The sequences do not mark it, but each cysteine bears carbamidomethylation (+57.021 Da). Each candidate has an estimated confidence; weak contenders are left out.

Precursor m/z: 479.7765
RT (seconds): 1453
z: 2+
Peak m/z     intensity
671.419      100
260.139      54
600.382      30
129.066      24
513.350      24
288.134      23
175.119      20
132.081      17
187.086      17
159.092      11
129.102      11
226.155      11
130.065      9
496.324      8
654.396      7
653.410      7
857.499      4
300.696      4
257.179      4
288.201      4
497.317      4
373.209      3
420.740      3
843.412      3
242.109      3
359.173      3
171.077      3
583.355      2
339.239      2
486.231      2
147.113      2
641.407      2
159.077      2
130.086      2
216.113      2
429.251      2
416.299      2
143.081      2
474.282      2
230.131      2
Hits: {"TWASPKLR": "firm, 99%"}
Theoretical neutral mass: 957.5396 Da | Mass error: -1.2 ppm | Residues the ladder does not order: none
Fragment assignments:
159.08  int. AS
159.09  W immonium
175.12  y1
226.16  int. PK
257.18  y4++
260.14  a2
288.13  b2
288.20  y2
300.70  y5++
339.24  int. PKL
359.17  b3
416.30  y3
420.74  y7-NH3++
429.25  y7++
496.32  y4-NH3
513.35  y4
583.36  y5-NH3
600.38  y5
653.41  y6-H2O
654.40  y6-NH3
671.42  y6
857.50  y7

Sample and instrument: Sample details: run type: standard. Precursors were fragmented using HCD. These are synthetic peptides, not a digest.